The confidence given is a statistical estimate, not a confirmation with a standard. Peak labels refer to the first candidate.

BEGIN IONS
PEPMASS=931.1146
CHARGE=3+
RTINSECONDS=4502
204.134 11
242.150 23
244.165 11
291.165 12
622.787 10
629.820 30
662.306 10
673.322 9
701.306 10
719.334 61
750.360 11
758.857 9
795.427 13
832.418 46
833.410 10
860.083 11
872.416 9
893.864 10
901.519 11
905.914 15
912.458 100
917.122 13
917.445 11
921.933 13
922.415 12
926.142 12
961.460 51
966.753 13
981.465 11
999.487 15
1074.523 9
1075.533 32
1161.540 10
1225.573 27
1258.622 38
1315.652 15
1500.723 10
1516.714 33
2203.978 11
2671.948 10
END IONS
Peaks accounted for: 204.13 is y2; 242.15 is b2; 291.17 is y3; 629.82 is y13++; 662.31 is y7; 673.32 is b6; 719.33 is y8; 750.36 is y16-NH3++; 758.86 is y16++; 832.42 is y9; 961.46 is y10; 1074.52 is y11; 1075.53 is y11 isotope; 1161.54 is b10; 1258.62 is y13; 1315.65 is y14; 1516.71 is y16
Putative peptide: IQSETNQC(+57.02)SLISNGPSLELGENGASGK via the M+1 peak (90%)
Molecular formula: C113H188N34O46S
Bonds covered: 13 of 26
Protein match: AT-rich interactive domain-containing protein 2 (ARID2, Q68CP9)
Organism: Homo sapiens
Observed mass: 2790.322 Da (M+1 peak)
Order not fixed by the main ion series: I1-Q2, S3-N6, Q7-L10, S12-N13, P15-S16, E21-A24, G26-K27

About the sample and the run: Organism: Homo sapiens. Recorded for this sample: strain: U2OS; treatment: hydroxyurea; time: 24 h; extract: His10-SUMO-2 conjugate purification (denaturing). Proteins were proteolysed with trypsin. Fragmented using HCD.